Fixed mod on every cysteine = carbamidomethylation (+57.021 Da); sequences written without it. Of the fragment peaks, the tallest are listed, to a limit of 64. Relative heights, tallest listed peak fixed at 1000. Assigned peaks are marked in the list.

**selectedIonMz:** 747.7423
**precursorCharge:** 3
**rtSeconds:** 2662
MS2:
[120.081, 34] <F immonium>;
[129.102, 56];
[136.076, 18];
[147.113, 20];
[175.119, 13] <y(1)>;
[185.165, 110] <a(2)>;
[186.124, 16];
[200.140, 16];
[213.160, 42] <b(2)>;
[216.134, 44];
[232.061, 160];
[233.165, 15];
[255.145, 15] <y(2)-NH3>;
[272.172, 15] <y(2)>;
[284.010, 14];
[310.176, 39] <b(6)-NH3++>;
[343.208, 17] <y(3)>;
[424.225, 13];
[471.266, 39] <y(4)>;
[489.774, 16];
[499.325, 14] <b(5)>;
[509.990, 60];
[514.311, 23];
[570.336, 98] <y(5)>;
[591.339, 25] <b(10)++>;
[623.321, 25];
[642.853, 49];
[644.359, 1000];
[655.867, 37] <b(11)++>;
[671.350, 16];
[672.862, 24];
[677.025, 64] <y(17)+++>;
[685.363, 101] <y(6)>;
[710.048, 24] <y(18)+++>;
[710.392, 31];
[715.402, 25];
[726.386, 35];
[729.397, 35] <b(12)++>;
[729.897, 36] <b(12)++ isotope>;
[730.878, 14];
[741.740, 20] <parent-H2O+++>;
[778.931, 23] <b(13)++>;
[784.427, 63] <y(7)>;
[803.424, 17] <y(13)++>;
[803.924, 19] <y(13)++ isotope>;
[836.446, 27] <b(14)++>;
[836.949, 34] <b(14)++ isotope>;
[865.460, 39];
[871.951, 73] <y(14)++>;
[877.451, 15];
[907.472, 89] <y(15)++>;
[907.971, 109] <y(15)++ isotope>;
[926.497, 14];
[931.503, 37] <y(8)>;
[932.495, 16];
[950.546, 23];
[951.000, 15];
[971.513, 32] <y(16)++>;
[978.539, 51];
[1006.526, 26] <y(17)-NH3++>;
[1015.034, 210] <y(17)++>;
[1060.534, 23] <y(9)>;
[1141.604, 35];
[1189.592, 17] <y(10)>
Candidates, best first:
  LVSKAHRIFEEFVDVQAPR: 0.99
Chemical formula: C102H161N29O28
Monoisotopic mass: 2240.2066 Da
Error: -0.7 ppm
Share of listed intensity explained: 45%
Bond coverage: 16 of 18
Protein match: Regulator of G-protein signaling 8 (RGS8, P57771)
Residues: 101-119
Observed mass: 2240.205 Da
Residues whose order the peaks leave open: R7-F9

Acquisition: The sample material stems from Homo sapiens. The protease used was trypsin. Spectra were acquired by HCD fragmentation.